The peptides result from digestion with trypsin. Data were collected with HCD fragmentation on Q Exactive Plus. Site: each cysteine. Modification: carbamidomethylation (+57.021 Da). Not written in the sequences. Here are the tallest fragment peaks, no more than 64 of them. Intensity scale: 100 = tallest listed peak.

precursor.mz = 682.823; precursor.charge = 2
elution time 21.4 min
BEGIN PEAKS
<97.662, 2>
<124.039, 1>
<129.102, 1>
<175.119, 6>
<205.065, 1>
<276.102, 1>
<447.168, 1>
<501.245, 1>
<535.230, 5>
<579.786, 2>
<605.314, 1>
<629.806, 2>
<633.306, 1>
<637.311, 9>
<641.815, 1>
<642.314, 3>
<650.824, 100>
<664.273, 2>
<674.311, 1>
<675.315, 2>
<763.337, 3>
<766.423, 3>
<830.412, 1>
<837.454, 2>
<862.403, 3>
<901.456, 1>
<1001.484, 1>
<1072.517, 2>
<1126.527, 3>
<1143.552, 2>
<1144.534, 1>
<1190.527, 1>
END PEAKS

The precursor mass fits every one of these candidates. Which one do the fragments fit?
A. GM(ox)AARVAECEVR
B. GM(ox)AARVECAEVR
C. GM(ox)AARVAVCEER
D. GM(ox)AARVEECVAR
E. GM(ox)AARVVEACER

E fits best.

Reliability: confident
Annotated peaks: [(175.119, "y1"), (535.230, "y4"), (664.273, "y5"), (763.337, "y6"), (862.403, "y7"), (205.065, "b2"), (276.102, "b3"), (830.412, "b8"), (901.456, "b9"), (1190.527, "b11"), (447.168, "y3-NH3"), (1001.484, "y8-NH3"), (501.245, "y8-NH3^2"), (1072.517, "y9-NH3"), (1143.552, "y10-NH3"), (766.423, "b8-CH4SO"), (837.454, "b9-CH4SO"), (1126.527, "b11-CH4SO"), (650.824, "precursor-CH4SO^2"), (674.311, "precursor-NH3^2")]